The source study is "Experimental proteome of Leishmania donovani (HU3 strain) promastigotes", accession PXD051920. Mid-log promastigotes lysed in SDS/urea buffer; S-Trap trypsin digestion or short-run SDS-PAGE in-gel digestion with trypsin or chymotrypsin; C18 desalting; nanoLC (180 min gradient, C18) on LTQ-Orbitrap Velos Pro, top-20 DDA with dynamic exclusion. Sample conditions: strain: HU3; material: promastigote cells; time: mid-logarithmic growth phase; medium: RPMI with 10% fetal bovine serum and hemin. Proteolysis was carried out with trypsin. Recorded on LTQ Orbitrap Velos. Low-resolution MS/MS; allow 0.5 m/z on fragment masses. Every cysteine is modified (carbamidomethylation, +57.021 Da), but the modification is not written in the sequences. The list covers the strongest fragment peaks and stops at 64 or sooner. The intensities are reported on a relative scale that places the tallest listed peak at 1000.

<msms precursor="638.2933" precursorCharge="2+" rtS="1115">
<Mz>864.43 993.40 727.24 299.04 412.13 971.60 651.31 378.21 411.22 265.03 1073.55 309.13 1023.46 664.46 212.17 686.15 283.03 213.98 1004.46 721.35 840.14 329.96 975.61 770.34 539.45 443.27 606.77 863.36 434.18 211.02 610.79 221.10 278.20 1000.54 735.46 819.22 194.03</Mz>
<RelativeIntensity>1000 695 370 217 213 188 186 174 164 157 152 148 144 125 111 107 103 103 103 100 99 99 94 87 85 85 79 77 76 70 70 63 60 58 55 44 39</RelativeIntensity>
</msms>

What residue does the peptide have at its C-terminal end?
Arginine [R].

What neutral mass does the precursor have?
Neutral mass = 2 × (m/z − 1.00728) = 1274.572 Da.

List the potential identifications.
NPAEHTSYSNR
Match confidence: 99%

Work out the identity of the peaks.
194.03 -> b2-H2O | 212.17 -> b2 | 265.03 -> b3-H2O | 283.03 -> b3 | 412.13 -> b4 | 539.45 -> y4 | 727.24 -> y6 | 864.43 -> y7 | 993.40 -> y8

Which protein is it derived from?
Stress-induced protein 1 (CGC20_22930, Q4JHN0), residues 388 to 398.

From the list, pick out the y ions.
y4, y6, y7 and y8.